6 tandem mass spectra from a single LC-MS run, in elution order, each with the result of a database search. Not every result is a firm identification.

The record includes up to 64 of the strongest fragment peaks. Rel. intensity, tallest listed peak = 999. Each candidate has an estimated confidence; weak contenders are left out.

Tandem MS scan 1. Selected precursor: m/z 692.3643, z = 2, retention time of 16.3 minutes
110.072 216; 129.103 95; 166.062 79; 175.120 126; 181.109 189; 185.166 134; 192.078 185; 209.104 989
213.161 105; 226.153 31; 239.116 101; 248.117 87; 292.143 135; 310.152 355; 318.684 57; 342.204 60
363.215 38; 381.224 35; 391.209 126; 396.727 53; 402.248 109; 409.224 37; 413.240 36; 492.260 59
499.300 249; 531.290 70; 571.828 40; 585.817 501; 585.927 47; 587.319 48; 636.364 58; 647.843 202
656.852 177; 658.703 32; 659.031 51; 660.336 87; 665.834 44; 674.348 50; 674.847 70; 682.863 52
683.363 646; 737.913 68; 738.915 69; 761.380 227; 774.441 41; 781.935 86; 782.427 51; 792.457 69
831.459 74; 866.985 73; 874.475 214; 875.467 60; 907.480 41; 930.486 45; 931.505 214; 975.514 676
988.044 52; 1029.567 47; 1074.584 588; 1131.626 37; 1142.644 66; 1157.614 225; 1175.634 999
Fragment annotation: no ion series assigned
Top hit: none found
Precursor neutral mass: 1382.714 Da
Some peaks fit a peptide that may have been co-isolated: VLEAVSPKKDVDGVHPINR (3+), giving y1 175.120, b2 213.161, b3 342.204, y3 402.248, b4 413.240, y4 499.300, y8 907.480

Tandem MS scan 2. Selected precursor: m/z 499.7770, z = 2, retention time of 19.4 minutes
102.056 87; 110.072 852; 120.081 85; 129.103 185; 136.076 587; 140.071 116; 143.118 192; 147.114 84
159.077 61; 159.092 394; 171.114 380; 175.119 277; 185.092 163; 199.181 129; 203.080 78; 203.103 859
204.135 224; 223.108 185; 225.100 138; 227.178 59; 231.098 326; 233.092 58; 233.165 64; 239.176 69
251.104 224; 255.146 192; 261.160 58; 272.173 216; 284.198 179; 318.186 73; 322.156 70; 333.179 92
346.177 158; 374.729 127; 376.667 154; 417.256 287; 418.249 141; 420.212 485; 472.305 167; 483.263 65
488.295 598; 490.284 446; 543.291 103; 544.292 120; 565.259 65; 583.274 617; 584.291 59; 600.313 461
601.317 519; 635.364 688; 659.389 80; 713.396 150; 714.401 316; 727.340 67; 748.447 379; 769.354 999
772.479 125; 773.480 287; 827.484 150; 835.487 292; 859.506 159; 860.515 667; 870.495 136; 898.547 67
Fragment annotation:
y1	175.119
y4	417.256
y5	488.295
y6	635.364
y6^2	318.186
y7	748.447
y7^2	374.729
y8	835.487
b2	251.104
b2-H2O	233.092
b3-H2O	346.177
a2	223.108
imm(F)	120.081
imm(Y)	136.076
Top hit: YSLFAGGKR
Confidence: 95%
Other candidates: none
Calculated mass: 997.5345 Da
Precursor neutral mass: 997.539 Da
Likely co-fragmented peptide: TEWYSEGK (2+), giving y1 147.114, y2 204.135, b2 231.098, y3 333.179, y4 420.212, y5 583.274, y6 769.354

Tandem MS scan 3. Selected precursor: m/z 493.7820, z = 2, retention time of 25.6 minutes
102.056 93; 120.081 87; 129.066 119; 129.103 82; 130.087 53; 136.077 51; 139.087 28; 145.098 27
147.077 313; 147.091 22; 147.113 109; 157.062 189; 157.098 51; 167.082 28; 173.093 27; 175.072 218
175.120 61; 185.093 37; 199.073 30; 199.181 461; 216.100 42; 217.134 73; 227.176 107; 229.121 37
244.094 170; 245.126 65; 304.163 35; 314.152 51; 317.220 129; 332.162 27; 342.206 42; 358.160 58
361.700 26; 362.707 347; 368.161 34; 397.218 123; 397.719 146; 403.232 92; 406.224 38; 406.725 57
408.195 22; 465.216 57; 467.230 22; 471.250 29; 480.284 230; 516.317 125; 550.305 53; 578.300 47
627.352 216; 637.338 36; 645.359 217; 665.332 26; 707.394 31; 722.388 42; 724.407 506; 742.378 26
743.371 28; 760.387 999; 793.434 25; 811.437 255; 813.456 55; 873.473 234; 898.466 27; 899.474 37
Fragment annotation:
y1	175.120
y2	304.163
y3	403.232
y4	516.317
y5	645.359
y6	760.387
y7	873.473
b2	227.176
b3	342.206
b4	471.250
y5-H2O	627.352
y6-H2O	742.378
a2	199.181
LDE internal	358.160
imm(E)	102.056
Top hit: LLDEIVER
Confidence: 98%
Other candidates: none
Calculated mass: 985.5444 Da
Precursor neutral mass: 985.549 Da
Likely co-fragmented peptide: SSSPFYGLK (2+), giving y1 147.113, b2 175.072, y3 317.220, y4 480.284, y6 724.407, y7 811.437, y8 898.466

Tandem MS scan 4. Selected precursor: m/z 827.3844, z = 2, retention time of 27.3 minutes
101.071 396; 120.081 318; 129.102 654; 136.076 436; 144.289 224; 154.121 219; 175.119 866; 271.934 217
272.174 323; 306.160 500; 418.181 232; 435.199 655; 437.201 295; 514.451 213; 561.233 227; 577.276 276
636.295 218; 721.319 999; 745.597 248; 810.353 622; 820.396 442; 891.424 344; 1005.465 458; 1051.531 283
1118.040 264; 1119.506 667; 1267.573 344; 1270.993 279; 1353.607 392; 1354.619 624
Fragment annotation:
y1	175.119
y4	577.276
y6	721.319
y7	820.396
y8	891.424
y9	1005.465
y10	1119.506
y12	1353.607
imm(Q)	101.071
imm(F)	120.081
y12 isotope	1354.619
Top hit: ATQSFNNAVGSWESR
Confidence: 90%
Other candidates: none
Calculated mass: 1652.7543 Da
Precursor neutral mass: 1652.754 Da

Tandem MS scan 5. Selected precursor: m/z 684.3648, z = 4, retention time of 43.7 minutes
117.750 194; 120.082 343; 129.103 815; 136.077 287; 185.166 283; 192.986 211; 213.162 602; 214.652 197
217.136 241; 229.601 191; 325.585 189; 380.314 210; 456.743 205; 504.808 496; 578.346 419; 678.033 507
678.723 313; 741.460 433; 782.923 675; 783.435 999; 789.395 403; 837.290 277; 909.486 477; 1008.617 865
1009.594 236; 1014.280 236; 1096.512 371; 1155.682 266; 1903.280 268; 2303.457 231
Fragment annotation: no ion series assigned
Top hit: unknown
Precursor neutral mass: 2733.430 Da

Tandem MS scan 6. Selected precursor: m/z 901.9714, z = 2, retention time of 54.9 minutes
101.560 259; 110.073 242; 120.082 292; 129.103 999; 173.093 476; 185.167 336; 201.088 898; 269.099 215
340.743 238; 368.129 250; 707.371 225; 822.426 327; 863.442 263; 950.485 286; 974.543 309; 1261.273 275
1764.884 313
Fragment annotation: no ion series assigned
Top hit: unknown
Precursor neutral mass: 1801.928 Da

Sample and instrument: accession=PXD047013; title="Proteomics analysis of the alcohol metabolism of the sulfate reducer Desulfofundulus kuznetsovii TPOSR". Species sampled: Desulfofundulus sp. TPOSR. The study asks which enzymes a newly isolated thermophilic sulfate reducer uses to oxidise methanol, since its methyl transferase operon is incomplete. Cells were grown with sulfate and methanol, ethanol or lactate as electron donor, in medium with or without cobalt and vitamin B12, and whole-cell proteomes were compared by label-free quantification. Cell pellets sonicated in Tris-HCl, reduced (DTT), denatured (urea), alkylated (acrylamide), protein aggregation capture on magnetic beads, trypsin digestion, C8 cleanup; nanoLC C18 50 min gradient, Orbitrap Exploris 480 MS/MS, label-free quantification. Sample conditions: strain: TPOSR (DSM 110707); genome: GCF_011393055.1; material: cells; treatment: lactate (20 mM) as electron donor; time: mid-exponential phase. Proteolytic enzyme: trypsin. The instrument was Orbitrap Exploris 480, and the fragmentation method was HCD.